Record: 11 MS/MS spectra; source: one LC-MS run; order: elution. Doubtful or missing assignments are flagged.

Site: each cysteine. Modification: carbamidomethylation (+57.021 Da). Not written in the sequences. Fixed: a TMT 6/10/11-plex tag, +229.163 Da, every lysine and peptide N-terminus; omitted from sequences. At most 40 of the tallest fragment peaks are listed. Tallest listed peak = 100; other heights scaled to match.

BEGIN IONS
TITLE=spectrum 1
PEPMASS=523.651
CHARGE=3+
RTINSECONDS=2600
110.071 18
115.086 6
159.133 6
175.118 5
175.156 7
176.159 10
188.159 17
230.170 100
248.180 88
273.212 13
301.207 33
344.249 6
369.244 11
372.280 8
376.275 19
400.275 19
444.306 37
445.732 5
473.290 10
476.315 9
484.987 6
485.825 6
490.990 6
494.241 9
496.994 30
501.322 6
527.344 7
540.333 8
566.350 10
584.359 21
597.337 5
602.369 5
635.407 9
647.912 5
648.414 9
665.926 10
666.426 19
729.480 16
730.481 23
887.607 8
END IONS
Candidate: AVTT[+79.9663]PGKK
Confidence: 0.99
Modified residues: phosphorylation on T4; Monoisotopic mass: 1567.9307 Da; Protein: Nucleolin (NCL, P19338)
Matched peaks:
m/z 230.170: whole tag
m/z 273.212: a1
m/z 301.207: b1
m/z 372.280: a2
m/z 376.275: y1
m/z 400.275: b2
m/z 444.306: y4++
m/z 485.825: y5-H3PO4++
m/z 490.990: parent-H3PO4+++
m/z 501.322: b3
m/z 584.359: b4-H3PO4
m/z 597.337: b7++
m/z 887.607: y4

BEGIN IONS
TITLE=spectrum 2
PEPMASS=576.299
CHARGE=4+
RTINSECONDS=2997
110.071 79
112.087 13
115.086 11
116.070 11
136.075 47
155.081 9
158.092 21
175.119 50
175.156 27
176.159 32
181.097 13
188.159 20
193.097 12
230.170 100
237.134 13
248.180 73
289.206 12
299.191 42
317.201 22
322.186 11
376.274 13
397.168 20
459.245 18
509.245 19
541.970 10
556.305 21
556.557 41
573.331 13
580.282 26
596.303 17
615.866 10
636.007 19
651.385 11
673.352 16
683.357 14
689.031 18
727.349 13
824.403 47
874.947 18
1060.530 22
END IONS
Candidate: S[+79.9663]PGETSKPRPFAGGGYR
Confidence: 0.85
Modified residues: phosphorylation on S1; Monoisotopic mass: 2301.1673 Da; Protein: NSFL1 cofactor p47 (NSFL1C, Q9UNZ2)
Matched peaks:
m/z 112.087: immonium R-NH3
m/z 136.075: immonium Y
m/z 158.092: y1-NH3
m/z 175.119: y1
m/z 230.170: whole tag
m/z 397.168: b1
m/z 509.245: y5
m/z 580.282: y6
m/z 636.007: y16+++
m/z 683.357: b5-H3PO4
m/z 727.349: y7
m/z 824.403: y8
m/z 1060.530: y10-NH3

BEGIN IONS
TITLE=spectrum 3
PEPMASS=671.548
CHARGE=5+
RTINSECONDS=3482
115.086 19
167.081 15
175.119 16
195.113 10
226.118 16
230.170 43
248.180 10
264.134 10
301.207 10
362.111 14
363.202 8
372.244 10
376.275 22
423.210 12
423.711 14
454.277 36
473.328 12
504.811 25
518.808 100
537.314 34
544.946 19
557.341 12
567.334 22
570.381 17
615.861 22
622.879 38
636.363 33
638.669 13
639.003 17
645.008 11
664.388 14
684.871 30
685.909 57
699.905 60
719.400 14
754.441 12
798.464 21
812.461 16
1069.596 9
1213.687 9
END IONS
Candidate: AATAARPPAPPPAPQPPS[+79.9663]PTPS[+79.9663]PPRPTLAR
Confidence: 0.80
Other contenders: AATAARPPAPPPAPQPPSPT[+79.9663]PS[+79.9663]PPRPTLAR (confidence 0.05)
Protein: Proline-rich AKT1 substrate 1 (AKT1S1, Q96B36)
Matched peaks (first sequence):
m/z 175.119: y1
m/z 195.113: int PP
m/z 226.118: int PQ
m/z 230.170: whole tag
m/z 301.207: b1
m/z 362.111: int PPS[+79.9663]
m/z 363.202: int PPAP
m/z 372.244: b2
m/z 454.277: y8++
m/z 518.808: b9++
m/z 537.314: y10-H3PO4++
m/z 557.341: y5
m/z 567.334: b10++
m/z 615.861: b11++
m/z 636.363: y12-H3PO4++
m/z 664.388: b12++
m/z 699.905: b13++
m/z 754.441: b6-NH3
m/z 812.461: b15++
m/z 1213.687: b11-NH3

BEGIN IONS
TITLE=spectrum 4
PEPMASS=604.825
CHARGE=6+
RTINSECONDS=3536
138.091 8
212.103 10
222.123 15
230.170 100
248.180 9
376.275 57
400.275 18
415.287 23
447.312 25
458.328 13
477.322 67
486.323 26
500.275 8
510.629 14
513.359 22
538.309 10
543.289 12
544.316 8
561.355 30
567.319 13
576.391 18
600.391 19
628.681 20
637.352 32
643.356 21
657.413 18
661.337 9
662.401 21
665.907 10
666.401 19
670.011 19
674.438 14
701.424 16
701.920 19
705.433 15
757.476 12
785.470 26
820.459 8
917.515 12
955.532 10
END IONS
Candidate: KES[+79.9663]KEEETS[+79.9663]IDVAGKPNEVTK
Confidence: 0.35
Other contenders: KES[+79.9663]KEEET[+79.9663]SIDVAGKPNEVTK (confidence 0.25); KESKEEET[+79.9663]S[+79.9663]IDVAGKPNEVTK (confidence 0.25)
Protein: Monocarboxylate transporter 1 (SLC16A1, P53985)
Matched peaks (first sequence):
m/z 230.170: whole tag
m/z 376.275: y1
m/z 477.322: y2
m/z 486.323: int AGK
m/z 500.275: b6+++
m/z 543.289: b7+++
m/z 576.391: y3
m/z 665.907: y8++
m/z 701.424: y9++
m/z 701.920: y9++ iso1
m/z 705.433: y4

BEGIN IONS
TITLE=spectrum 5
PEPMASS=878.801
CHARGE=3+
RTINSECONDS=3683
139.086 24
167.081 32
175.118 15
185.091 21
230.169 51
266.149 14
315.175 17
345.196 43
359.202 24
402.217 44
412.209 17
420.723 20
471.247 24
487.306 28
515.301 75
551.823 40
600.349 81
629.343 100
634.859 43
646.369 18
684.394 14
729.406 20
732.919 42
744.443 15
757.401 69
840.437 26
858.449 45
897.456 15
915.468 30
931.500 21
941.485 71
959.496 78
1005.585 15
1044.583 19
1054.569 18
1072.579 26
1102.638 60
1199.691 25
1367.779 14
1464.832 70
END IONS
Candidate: DGLNQTTIPVS[+79.9663]PPSTTKPSR
Confidence: 0.99
Modified residues: phosphorylation on S11; Monoisotopic mass: 2633.3831 Da; Protein: La-related protein 4 (LARP4, Q71RC2)
Matched peaks:
m/z 167.081: int PS-H2O
m/z 175.118: y1
m/z 185.091: int PS
m/z 230.169: whole tag
m/z 345.196: b1
m/z 359.202: y3
m/z 402.217: b2
m/z 487.306: a3
m/z 515.301: b3
m/z 551.823: y8++
m/z 600.349: y9++
m/z 629.343: b4
m/z 634.859: y10-H3PO4++
m/z 684.394: y11-H3PO4++
m/z 729.406: a5
m/z 732.919: y12-H3PO4++
m/z 744.443: int PSTTK
m/z 757.401: b5
m/z 840.437: b6-H2O
m/z 858.449: b6
m/z 931.500: a7
m/z 941.485: b7-H2O
m/z 959.496: b7
m/z 1005.585: y7
m/z 1044.583: a8
m/z 1054.569: b8-H2O
m/z 1072.579: b8
m/z 1102.638: y8
m/z 1199.691: y9
m/z 1367.779: y11-H3PO4
m/z 1464.832: y12-H3PO4

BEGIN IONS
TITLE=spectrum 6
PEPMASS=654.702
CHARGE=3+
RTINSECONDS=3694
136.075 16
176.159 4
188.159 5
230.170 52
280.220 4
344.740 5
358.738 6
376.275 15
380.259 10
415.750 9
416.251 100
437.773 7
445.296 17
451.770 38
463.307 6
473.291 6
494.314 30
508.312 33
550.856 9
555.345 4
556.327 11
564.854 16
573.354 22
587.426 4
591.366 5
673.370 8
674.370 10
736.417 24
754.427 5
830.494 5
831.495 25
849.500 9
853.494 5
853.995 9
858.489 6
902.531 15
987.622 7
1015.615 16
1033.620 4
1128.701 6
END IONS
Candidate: KEDALLYQS[+79.9663]K
Confidence: 0.99
Modified residues: phosphorylation on S9; Monoisotopic mass: 1961.0843 Da; Protein: Emerin (EMD, P50402)
Matched peaks:
m/z 136.075: immonium Y
m/z 230.170: whole tag
m/z 358.738: b2++
m/z 376.275: y1
m/z 416.251: b3++
m/z 445.296: y2-H3PO4
m/z 451.770: b4++
m/z 508.312: b5++
m/z 564.854: b6++
m/z 573.354: y3-H3PO4
m/z 587.426: b1
m/z 736.417: y4-H3PO4
m/z 831.495: b3
m/z 849.500: y5-H3PO4
m/z 902.531: b4
m/z 987.622: a5
m/z 1015.615: b5
m/z 1033.620: y7-H3PO4
m/z 1128.701: b6

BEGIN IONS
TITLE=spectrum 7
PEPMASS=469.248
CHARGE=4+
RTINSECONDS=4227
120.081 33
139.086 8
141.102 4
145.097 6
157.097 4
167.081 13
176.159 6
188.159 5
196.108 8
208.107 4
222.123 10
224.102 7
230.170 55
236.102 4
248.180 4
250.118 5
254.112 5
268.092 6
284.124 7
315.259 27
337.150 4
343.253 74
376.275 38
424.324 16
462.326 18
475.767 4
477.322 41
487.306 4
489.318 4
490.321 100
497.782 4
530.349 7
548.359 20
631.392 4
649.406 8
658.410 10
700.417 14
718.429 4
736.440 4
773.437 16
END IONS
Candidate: LFPADTS[+79.9663]PSTATK
Confidence: 0.85
Other contenders: LFPADT[+79.9663]SPSTATK (confidence 0.10)
Modified residues: phosphorylation on S7; Monoisotopic mass: 1872.9640 Da; Protein: Zinc finger CCHC domain-containing protein 8 (ZCCHC8, Q6NZY4)
Matched peaks (first sequence):
m/z 120.081: immonium F
m/z 230.170: whole tag
m/z 284.124: int PAD
m/z 315.259: a1
m/z 343.253: b1
m/z 376.275: y1
m/z 462.326: a2
m/z 477.322: y2
m/z 490.321: b2
m/z 530.349: y3-H2O
m/z 548.359: y3
m/z 631.392: y4-H2O
m/z 649.406: y4
m/z 658.410: b4
m/z 718.429: y5-H2O
m/z 736.440: y5
m/z 773.437: b5

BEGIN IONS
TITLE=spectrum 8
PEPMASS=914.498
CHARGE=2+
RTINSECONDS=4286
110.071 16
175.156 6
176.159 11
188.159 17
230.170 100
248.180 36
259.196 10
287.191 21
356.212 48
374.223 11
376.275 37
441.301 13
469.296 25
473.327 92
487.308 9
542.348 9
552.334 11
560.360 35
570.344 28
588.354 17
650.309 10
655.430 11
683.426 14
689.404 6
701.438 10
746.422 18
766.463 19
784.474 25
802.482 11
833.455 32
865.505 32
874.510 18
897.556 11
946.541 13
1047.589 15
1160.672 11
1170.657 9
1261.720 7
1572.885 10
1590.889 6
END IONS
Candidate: GS[+79.9663]LTLTISGESPK
Confidence: 0.70
Other contenders: GSLT[+79.9663]LTISGESPK (confidence 0.20); GSLTLT[+79.9663]ISGESPK (confidence 0.05)
Protein: Protein FAM83H (FAM83H, Q6ZRV2)
Matched peaks (first sequence):
m/z 230.170: whole tag
m/z 259.196: a1
m/z 287.191: b1
m/z 356.212: b2-H3PO4
m/z 376.275: y1
m/z 469.296: b3-H3PO4
m/z 473.327: y2
m/z 542.348: y3-H2O
m/z 560.360: y3
m/z 570.344: b4-H3PO4
m/z 650.309: b4-H2O
m/z 683.426: b5-H3PO4
m/z 689.404: y4
m/z 746.422: y5
m/z 784.474: b6-H3PO4
m/z 833.455: y6
m/z 865.505: parent-H3PO4++
m/z 897.556: b7-H3PO4
m/z 946.541: y7
m/z 1047.589: y8
m/z 1160.672: y9
m/z 1170.657: b10-H3PO4
m/z 1261.720: y10

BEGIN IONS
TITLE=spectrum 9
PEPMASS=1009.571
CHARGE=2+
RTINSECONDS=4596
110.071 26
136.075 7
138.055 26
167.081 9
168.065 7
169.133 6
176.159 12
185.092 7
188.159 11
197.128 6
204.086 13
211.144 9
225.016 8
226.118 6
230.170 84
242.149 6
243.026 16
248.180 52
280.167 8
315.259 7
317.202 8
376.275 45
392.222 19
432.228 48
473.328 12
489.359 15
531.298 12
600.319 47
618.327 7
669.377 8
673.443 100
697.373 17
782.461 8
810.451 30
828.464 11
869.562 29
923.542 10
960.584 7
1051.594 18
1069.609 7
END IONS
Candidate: SDVS[+79.9663]PIIQPVPSIK
Confidence: 0.99
Modified residues: phosphorylation on S4; Monoisotopic mass: 2017.1266 Da; Protein: Ubiquitin carboxyl-terminal hydrolase 8 (USP8, P40818)
Matched peaks:
m/z 167.081: int PS-H2O
m/z 169.133: int PV-CO
m/z 185.092: int PS
m/z 197.128: int PV
m/z 211.144: int PI
m/z 226.118: int QP
m/z 230.170: whole tag
m/z 242.149: int IQ
m/z 317.202: b1
m/z 376.275: y1
m/z 432.228: b2
m/z 489.359: y2
m/z 531.298: b3
m/z 600.319: b4-H3PO4
m/z 673.443: y4
m/z 697.373: b5-H3PO4
m/z 810.451: b6-H3PO4
m/z 869.562: y6
m/z 923.542: b7-H3PO4
m/z 960.584: parent-H3PO4++
m/z 1051.594: b8-H3PO4

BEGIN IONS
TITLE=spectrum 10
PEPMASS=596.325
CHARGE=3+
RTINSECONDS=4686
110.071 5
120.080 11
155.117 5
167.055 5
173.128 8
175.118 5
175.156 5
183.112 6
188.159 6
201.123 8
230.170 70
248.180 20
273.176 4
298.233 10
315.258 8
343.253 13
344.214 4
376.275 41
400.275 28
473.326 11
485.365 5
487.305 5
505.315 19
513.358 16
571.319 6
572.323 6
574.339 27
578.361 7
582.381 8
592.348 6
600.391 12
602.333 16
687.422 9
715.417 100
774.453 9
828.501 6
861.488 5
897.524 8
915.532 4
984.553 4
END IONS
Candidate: IGISDISSLS[+79.9663]EK
Confidence: 0.90
Other contenders: IGISDISS[+79.9663]LSEK (confidence 0.10)
Modified residues: phosphorylation on S10; Monoisotopic mass: 1785.9531 Da; Protein: Telomere-associated protein RIF1 (RIF1, Q5UIP0)
Matched peaks (first sequence):
m/z 173.128: int IS-CO
m/z 183.112: int IS-H2O
m/z 201.123: int IS
m/z 230.170: whole tag
m/z 315.258: a1
m/z 343.253: b1
m/z 344.214: y4-H3PO4++
m/z 376.275: y1
m/z 400.275: b2
m/z 485.365: a3
m/z 487.305: y2-H2O
m/z 505.315: y2
m/z 513.358: b3
m/z 574.339: y3-H3PO4
m/z 582.381: b4-H2O
m/z 600.391: b4
m/z 687.422: y4-H3PO4
m/z 715.417: b5
m/z 774.453: y5-H3PO4
m/z 828.501: b6
m/z 861.488: y6-H3PO4
m/z 897.524: b7-H2O
m/z 915.532: b7
m/z 984.553: b8-H2O

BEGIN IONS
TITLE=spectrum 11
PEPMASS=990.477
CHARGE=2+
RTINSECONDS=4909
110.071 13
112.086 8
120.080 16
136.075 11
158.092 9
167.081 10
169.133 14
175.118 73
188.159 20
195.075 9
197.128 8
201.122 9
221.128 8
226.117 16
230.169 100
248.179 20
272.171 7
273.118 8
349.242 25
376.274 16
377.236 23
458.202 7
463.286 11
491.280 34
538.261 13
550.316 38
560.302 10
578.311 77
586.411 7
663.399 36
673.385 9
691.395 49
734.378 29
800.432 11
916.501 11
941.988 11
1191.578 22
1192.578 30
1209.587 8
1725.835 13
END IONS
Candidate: FNSLPQYS[+79.9663]PVTFDR
Confidence: 0.99
Modified residues: phosphorylation on S8; Monoisotopic mass: 1978.9393 Da; Protein: HMG box transcription factor BBX (BBX, Q8WY36)
Matched peaks:
m/z 112.086: immonium R-NH3
m/z 120.080: immonium F
m/z 136.075: immonium Y
m/z 158.092: y1-NH3
m/z 169.133: int PV-CO
m/z 175.118: y1
m/z 197.128: int PV
m/z 201.122: int SL
m/z 226.117: int PQ
m/z 230.169: whole tag
m/z 273.118: y2-NH3
m/z 349.242: a1
m/z 377.236: b1
m/z 463.286: a2
m/z 491.280: b2
m/z 538.261: y4
m/z 550.316: a3
m/z 560.302: b3-H2O
m/z 578.311: b3
m/z 663.399: a4
m/z 673.385: b4-H2O
m/z 691.395: b4
m/z 734.378: y6
m/z 916.501: b6
m/z 1191.578: y10-H3PO4
m/z 1192.578: y10-H3PO4 iso1

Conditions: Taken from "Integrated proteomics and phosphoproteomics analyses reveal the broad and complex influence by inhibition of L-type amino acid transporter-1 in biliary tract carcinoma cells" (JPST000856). Species of origin: Homo sapiens. Sample conditions: strain: KKU-213; material: biliary tract cancer cells; extract: IMAC phosphopeptide enrichment. Enzyme used for proteolysis: trypsin. The mass spectrometer was Q Exactive.